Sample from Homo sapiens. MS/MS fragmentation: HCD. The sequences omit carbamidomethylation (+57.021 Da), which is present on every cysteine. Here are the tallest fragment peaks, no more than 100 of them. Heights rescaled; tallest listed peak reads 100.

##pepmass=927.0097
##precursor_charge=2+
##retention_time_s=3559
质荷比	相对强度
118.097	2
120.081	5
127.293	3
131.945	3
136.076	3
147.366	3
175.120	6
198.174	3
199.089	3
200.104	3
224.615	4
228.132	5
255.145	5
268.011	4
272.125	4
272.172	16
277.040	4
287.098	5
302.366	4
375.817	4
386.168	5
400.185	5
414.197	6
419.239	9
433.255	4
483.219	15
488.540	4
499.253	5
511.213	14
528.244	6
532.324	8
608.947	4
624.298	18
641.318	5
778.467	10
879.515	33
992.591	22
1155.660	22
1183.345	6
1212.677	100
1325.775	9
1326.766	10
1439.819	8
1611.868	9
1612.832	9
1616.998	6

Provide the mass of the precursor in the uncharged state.
1852.005 Da, from (m/z − 1.00728) × 2.

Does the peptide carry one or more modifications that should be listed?
None to report.

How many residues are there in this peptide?
The peptide is 17 residues long.

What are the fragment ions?
175.12 y1; 272.17 y2; 419.24 y3; 532.32 y4; 778.47 y6; 879.52 y7; 992.59 y8; 1155.66 y9; 1212.68 y10; 1325.78 y11; 1439.82 y12; 1611.87 y14; 414.20 b5; 528.24 b6; 641.32 b7; 255.15 y2-NH3; 511.21 b6-NH3; 624.30 b7-NH3; 272.13 int VGD; 287.10 int GDN; 386.17 int VGDN; 400.19 int GDNI; 120.08 immonium F; 136.08 immonium Y

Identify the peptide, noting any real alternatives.
1. AAVGDNIGYITFVLFPR 90%

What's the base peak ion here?
The peak at m/z 1212.677 is the ion y10, which here means the last 10 residues (GYITFVLFPR), charge 1+.

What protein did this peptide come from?
Actin-related protein 2/3 complex subunit 2 (ARPC2, O15144), residues 214 to 230.

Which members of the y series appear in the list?
y1, y2, y3, y4, y6, y7, y8, y9, y10, y11, y12 and y14.

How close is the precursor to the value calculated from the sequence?
The calculated m/z equals 927.0014; accordingly, the error equals +8.9 ppm.